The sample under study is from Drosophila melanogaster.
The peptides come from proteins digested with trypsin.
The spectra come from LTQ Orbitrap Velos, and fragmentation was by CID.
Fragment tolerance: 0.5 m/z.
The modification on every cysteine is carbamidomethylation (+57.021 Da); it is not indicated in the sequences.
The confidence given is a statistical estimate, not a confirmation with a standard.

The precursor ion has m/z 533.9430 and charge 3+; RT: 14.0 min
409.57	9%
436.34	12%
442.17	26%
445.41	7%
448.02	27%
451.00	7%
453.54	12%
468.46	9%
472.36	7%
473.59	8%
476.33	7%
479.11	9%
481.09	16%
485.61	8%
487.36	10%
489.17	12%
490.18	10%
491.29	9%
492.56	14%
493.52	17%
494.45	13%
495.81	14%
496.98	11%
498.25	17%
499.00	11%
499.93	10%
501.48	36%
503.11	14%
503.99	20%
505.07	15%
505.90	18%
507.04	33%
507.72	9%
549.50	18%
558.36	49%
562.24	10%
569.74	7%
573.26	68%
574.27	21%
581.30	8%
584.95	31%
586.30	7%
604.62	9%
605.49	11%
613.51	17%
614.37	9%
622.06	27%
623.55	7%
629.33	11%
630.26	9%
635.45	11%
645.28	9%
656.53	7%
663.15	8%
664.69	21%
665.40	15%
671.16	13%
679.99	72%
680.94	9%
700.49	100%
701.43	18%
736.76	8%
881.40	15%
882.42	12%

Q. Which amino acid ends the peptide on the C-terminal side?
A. Arginine (R).

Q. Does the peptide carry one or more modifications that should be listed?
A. No modification to report.

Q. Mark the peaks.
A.
mz,ion
476.33,y4
573.26,y5
451.00,y8^2+
501.48,y9^2+
558.36,y10^2+
679.99,y12^2+
736.76,y13^2+
700.49,b6
581.30,b5-H2O
613.51,b11^2+ or y11-H2O^2+
574.27,y5 isotope

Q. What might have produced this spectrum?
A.
  QLDQNTQAKPTAER	confident, 99%

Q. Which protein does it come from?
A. Transcription factor BTF3 (uncNacbeta, Q9VPR2), residues 334 to 347.